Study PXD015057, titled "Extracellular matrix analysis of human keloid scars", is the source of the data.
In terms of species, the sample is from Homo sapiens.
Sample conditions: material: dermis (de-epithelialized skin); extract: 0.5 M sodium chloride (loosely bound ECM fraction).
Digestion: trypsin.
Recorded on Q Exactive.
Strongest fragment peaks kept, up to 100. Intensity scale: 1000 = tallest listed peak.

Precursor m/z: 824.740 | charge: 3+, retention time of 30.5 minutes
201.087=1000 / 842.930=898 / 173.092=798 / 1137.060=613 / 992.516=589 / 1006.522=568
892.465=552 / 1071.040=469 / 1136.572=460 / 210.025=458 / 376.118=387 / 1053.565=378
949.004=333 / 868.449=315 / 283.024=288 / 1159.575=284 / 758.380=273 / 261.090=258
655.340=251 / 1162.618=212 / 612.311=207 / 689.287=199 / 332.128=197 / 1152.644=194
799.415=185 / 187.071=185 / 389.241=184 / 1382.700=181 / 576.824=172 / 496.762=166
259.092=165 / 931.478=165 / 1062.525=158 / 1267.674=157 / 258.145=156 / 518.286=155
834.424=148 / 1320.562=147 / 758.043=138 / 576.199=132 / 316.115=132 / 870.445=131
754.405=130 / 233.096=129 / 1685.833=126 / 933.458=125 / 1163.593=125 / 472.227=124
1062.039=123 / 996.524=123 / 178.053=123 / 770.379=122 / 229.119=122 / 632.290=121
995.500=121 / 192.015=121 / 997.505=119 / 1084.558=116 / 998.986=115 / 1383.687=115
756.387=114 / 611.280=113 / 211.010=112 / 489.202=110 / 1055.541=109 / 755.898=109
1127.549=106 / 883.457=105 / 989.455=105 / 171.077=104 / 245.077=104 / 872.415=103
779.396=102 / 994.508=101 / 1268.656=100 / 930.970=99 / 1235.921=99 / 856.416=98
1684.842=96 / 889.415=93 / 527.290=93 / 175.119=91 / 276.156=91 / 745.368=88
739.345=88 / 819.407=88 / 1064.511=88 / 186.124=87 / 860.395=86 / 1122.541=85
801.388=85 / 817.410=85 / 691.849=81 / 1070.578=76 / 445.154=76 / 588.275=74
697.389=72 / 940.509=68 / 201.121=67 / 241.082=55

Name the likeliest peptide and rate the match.
AEMEDLVSSKDDVGKNVHELEK 0.99

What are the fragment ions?
173.092,a2
186.124,int GK
201.087,b2
229.119,int DL
233.096,int EM-CO
245.077,int ED
258.145,y2-H2O
261.090,int EM
276.156,y2
332.128,b3
376.118,int MED
389.241,y3
489.202,int MEDL
518.286,y4
527.290,y9 2+
576.199,b5
576.824,y10 2+
655.340,y5
689.287,b6
691.849,y12 2+
754.405,y6
755.898,y13 2+
758.043,y20 3+
758.380,y20 3+ isotope
799.415,y14 2+
834.424,y15-NH3 2+
842.930,y15 2+
868.449,y7
883.457,y16-H2O 2+
892.465,y16 2+
949.004,y17 2+
997.505,y18-H2O 2+
1006.522,y18 2+
1053.565,y9
1062.039,y19-H2O 2+
1062.525,y19-NH3 2+
1071.040,y19 2+
1127.549,y20-H2O 2+
1136.572,y20 2+
1152.644,y10
1267.674,y11
1320.562,b12
1382.700,y12
1684.842,y15
1685.833,y15 isotope